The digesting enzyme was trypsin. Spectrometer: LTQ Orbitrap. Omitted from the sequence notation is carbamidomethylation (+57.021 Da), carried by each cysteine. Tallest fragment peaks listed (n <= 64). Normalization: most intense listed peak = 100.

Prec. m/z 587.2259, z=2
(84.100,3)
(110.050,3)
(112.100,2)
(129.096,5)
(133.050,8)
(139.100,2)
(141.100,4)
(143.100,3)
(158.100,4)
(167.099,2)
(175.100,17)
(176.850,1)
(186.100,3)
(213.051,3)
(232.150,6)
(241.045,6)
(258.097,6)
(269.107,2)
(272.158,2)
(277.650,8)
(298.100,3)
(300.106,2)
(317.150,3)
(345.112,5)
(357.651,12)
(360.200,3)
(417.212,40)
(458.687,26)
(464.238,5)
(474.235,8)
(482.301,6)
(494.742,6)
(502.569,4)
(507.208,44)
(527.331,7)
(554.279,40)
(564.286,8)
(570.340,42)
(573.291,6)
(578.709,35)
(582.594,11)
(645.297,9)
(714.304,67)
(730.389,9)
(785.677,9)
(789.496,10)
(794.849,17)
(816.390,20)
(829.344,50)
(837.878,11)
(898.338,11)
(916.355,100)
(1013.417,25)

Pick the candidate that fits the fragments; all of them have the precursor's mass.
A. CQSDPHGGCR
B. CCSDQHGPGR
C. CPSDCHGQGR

Chosen: C (CPSDCHGQGR). Series b and y, matched ions: 2 for A, 2 for B and 8 for C.

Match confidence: confident, 99%
Annotation: y8 916.355; y6 714.304; y7 829.344; y9^2 507.208; y5 554.279; prec-17^2 578.709; y8^2 458.687; y9 1013.417; y3 360.200